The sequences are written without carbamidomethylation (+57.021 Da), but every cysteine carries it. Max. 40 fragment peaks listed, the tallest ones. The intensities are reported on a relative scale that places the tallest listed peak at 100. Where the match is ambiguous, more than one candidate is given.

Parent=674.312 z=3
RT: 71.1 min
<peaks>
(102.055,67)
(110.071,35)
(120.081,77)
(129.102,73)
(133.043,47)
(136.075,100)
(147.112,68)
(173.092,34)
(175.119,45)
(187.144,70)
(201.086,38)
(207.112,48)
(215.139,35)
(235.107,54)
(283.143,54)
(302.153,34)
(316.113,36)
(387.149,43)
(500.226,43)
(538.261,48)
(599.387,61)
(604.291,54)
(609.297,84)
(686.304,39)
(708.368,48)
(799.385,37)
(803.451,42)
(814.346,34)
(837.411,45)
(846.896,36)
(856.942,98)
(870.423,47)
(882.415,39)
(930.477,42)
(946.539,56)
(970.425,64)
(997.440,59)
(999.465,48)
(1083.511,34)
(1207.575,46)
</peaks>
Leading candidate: AEDAINAEPLCEVAYNNK, probability 99%
Mods: only the fixed ones
Matched intensity: 43%
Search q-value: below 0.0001
Precursor neutral mass: 2019.914 Da
Peak annotations: 102.06 (immonium E); 129.10 (y1-H2O); 133.04 (immonium C(cam)); 136.08 (immonium Y); 147.11 (y1); 173.09 (a2); 201.09 (b2); 316.11 (b3); 387.15 (b4); 538.26 (y4); 604.29 (y10^2+); 609.30 (y5); 708.37 (y6); 837.41 (y7); 997.44 (y8); 1207.58 (y10)
Apparently also in the isolation window: SFLEALEMNHR [z=2] - 175.12 (y1); 235.11 (b2); 686.30 (y5); 799.39 (y6); 870.42 (y7); 999.47 (y8)

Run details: The proteins underwent trypsin digestion. The mass spectrometer used was Orbitrap Exploris 480, with HCD as the fragmentation method.